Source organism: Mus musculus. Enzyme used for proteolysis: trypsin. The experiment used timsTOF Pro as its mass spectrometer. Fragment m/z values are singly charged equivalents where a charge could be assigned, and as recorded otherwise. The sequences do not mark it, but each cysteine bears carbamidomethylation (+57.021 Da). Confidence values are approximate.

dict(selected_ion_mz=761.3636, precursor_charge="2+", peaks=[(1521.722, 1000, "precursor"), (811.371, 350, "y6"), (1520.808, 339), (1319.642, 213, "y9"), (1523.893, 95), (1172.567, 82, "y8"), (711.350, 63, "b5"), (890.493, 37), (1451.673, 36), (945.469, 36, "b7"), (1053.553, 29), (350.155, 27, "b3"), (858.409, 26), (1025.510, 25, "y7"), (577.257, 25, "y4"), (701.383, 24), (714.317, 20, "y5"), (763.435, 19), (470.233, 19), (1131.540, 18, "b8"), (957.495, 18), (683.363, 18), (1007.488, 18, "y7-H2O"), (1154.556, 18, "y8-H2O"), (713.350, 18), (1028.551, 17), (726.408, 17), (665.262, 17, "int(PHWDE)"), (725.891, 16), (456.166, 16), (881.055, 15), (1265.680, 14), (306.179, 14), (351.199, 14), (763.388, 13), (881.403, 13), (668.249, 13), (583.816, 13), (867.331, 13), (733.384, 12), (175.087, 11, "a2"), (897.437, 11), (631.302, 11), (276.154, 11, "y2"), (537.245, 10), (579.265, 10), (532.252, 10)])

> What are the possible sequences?
1) AMFFK(+86.04)PHWDEK (prob. 0.90)

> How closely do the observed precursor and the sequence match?
m/z (calc) = 761.3634; error = +0.3 ppm.

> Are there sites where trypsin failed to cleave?
No, none.